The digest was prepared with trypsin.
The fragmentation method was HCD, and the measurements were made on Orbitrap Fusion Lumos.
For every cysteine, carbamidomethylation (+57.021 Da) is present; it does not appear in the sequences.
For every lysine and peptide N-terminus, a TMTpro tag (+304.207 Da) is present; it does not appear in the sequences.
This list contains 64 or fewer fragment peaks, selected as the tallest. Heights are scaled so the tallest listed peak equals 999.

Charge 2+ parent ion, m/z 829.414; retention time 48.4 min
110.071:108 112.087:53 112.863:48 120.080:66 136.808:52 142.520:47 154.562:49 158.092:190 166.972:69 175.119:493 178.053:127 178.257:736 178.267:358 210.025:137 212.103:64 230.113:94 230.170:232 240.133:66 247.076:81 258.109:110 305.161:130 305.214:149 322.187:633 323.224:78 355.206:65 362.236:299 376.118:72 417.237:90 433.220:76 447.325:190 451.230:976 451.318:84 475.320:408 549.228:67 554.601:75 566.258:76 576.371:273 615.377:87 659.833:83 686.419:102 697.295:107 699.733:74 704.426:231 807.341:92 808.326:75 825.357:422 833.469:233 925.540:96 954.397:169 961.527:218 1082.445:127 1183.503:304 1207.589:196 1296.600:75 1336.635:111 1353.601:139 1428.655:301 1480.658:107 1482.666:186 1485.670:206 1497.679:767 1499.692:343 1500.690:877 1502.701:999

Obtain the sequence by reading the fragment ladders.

The precursor appears at m/z 829.414 with charge 2+; its neutral mass is 1656.813 Da.

The y ions, taken from the C-terminus, build up from water plus a proton (19.018):
y1 175.119: +156.101 = R
y2 322.187: +147.068 = F
y3 451.230: +129.043 = E
y4 566.258: +115.028 = a gap consistent with D
y5 697.295: +131.037 = M
y6 825.357: +128.062 = Q
y7 954.397: +129.040 = E
y9 1183.503: +229.106 = a gap (could be Q + T, in either order)
y10 1296.600: +113.097 = L/I
From the last y ion to the intact peptide (MH+): 361.22 = G with the terminal +304.21

Beginning at a proton (1.007), read the b ions from the N-terminus:
b1 362.236: +361.229 = G with the terminal +304.21
b2 475.320: +113.084 = L/I
b3 576.371: +101.051 = T
b4 704.426: +128.055 = Q
b5 833.469: +129.043 = E
b6 961.527: +128.058 = Q
b8 1207.589: +246.062 = a gap (could be D + M, in either order)
b9 1336.635: +129.046 = E
The gap from the last b ion to the whole peptide (MH+, less water) is 303.18, which corresponds to a gap (could be F + R, in either order)

What the steps support is GLTQEQM(115.028 Da)EFR; they leave the rest open. Each L may be isoleucine.

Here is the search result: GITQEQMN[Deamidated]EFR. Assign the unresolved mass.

115.028 Da is N[Deamidated], whose residues add up to 115.027.
The peptide's calculated mass is 1656.810 Da.

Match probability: 99%
Peak annotations: [(112.087, "Imm-R-NH3"), (120.080, "Imm-F"), (158.092, "y1-NH3+"), (175.119, "y1+"), (212.103, "internal TQ-H2O"), (230.113, "internal TQ"), (247.076, "internal MN[Deamidated]"), (258.109, "internal QE"), (305.161, "y2-NH3+"), (305.214, "intact tag"), (322.187, "y2+"), (362.236, "b1+"), (376.118, "internal MN[Deamidated]E"), (433.220, "y3-H2O+"), (447.325, "a2+"), (451.230, "y3+"), (475.320, "b2+"), (549.228, "y4-NH3+"), (566.258, "y4+"), (576.371, "b3+"), (686.419, "b4-H2O+"), (697.295, "y5+"), (704.426, "b4+"), (807.341, "y6-H2O+"), (808.326, "y6-NH3+"), (825.357, "y6+"), (833.469, "b5+"), (954.397, "y7+"), (961.527, "b6+"), (1183.503, "y9+"), (1207.589, "b8+"), (1296.600, "y10+"), (1336.635, "b9+")]